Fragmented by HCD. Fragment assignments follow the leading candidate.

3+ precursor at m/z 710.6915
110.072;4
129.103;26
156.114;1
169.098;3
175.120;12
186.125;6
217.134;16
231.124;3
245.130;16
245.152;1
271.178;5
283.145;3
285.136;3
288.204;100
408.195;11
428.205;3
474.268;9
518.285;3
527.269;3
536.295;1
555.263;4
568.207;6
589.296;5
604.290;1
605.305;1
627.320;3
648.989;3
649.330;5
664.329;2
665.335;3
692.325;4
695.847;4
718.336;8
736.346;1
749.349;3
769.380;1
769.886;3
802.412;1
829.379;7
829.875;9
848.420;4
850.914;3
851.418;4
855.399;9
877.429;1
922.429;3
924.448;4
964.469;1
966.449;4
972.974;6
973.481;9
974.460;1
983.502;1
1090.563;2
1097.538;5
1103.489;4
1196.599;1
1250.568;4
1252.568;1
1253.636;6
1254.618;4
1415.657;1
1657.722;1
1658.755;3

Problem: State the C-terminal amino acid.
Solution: That is arginine (R).

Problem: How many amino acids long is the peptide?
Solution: The peptide has 18 residues.

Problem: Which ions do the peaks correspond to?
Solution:
m/z 175.120: y1+
m/z 288.204: y2+
m/z 474.268: y4+
m/z 589.296: y5+
m/z 718.336: y6+
m/z 855.399: y7+
m/z 428.205: y7++
m/z 983.502: y8+
m/z 1097.538: y9+
m/z 1196.599: y10+
m/z 1253.636: y11+
m/z 627.320: y11++
m/z 695.847: y12++
m/z 769.380: y13++
m/z 850.914: y14++
m/z 924.448: y15++
m/z 972.974: y16++
m/z 648.989: y16+++
m/z 186.125: b2+
m/z 271.178: y2-NH3+
m/z 964.469: y16-NH3++
m/z 169.098: b2-NH3+
m/z 217.134: internal PF-CO
m/z 245.130: internal PF
m/z 285.136: internal FH
m/z 408.195: internal PFY
m/z 555.263: internal PFYF
m/z 692.325: internal PFYFH
m/z 110.072: imm H
m/z 851.418: y14++ 13C
m/z 973.481: y16++ 13C

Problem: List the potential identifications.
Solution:
1) GKPFYFHGVNKHEDADIR (99%)